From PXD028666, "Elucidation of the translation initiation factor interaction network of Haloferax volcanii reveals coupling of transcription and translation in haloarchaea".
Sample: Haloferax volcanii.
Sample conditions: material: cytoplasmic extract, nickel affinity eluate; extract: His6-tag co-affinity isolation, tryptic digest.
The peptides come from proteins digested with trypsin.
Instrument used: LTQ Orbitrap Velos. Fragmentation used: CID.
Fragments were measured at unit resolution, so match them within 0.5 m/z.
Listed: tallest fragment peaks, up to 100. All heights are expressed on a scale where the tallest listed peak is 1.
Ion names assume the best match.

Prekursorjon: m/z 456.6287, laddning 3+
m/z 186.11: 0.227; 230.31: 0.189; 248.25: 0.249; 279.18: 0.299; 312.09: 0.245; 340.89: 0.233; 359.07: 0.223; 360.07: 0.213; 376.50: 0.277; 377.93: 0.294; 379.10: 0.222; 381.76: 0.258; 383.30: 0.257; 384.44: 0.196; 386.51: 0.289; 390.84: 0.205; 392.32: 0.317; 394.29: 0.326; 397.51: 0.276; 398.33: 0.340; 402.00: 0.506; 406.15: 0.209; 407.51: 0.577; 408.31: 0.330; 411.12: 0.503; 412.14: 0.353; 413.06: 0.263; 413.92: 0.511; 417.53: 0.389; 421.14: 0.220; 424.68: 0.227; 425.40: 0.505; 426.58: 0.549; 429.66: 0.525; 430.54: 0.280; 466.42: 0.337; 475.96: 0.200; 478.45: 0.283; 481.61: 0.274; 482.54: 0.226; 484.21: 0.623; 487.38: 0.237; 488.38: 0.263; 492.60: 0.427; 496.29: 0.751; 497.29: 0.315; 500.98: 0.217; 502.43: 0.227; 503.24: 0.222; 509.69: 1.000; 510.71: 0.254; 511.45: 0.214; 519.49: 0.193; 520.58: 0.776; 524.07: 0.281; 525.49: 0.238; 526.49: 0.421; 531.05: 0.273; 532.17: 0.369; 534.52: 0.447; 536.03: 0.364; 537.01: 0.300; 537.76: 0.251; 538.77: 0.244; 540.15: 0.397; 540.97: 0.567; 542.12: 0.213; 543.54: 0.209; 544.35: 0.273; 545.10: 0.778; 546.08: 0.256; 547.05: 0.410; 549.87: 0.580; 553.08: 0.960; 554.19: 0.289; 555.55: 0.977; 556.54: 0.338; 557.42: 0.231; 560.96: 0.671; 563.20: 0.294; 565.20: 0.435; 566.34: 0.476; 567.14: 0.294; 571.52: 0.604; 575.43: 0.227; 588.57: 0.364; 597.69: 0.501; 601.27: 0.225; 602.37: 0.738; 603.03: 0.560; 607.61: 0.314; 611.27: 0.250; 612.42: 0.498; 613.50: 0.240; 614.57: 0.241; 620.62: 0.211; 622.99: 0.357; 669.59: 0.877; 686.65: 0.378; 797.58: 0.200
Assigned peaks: 555.55: b5+, 669.59: b7+, 560.96: b11++, 571.52: y5+, 549.87: y11++, 407.51: y8++, 612.42: b6+, 556.54: b5+ iso1, 383.30: b3+, 248.25: y2+, 613.50: b6+ iso1, 797.58: b8+
Possible identities:
1. RILTAGGKLPLTK | 99%
Mods: none
Mass error: -1.3 ppm
Bond coverage: 7 of 12
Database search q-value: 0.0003
Observed mass: 1366.864 Da
Order taken from the database: R1-I2, T4-A5, L9-L11, T12-K13